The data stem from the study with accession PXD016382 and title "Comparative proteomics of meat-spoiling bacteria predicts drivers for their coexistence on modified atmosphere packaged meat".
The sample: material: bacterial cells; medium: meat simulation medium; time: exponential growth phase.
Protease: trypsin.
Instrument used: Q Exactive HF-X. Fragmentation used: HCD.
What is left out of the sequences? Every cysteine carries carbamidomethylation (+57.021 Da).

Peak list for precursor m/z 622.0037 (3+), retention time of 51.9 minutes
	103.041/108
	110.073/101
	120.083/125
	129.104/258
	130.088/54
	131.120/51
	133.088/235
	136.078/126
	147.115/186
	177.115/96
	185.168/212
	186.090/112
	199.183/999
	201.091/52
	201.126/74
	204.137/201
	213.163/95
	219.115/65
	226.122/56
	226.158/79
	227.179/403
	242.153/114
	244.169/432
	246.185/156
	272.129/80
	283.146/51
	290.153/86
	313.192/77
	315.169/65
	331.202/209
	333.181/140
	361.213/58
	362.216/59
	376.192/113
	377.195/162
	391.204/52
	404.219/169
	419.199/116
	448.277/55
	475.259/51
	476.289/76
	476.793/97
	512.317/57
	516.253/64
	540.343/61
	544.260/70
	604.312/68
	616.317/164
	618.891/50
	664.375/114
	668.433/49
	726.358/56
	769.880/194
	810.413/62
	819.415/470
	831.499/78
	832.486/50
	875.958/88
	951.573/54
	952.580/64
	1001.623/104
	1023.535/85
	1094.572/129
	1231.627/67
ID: IIVSGYHADMIGYLSPK, confident
PTMs: none
Mass error: +15.7 ppm
Explained intensity: 57%
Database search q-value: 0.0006
Observed mass: 1862.989 Da
Stretches of unproven order: G5-Y6, D9-I11, G12-L14
What each peak is: Imm-H at 110.073 | y1-H2O at 129.104 | y1-NH3 at 130.088 | Imm-Y at 136.078 | y1 at 147.115 | internal IV-CO at 185.168 | a2 at 199.183 | internal LS at 201.126 | internal IV at 213.163 | y2-H2O at 226.158 | b2 at 227.179 | y2 at 244.169 | y3-H2O at 313.192 | y3 at 331.202 | y11²⁺ at 616.317 | y6 at 664.375 | y13²⁺ at 726.358 | y14²⁺ at 769.880 | y15-H2O²⁺ at 810.413 | y15²⁺ at 819.415 | y16²⁺ at 875.958 | y9 at 1023.535 | y10 at 1094.572 | y11 at 1231.627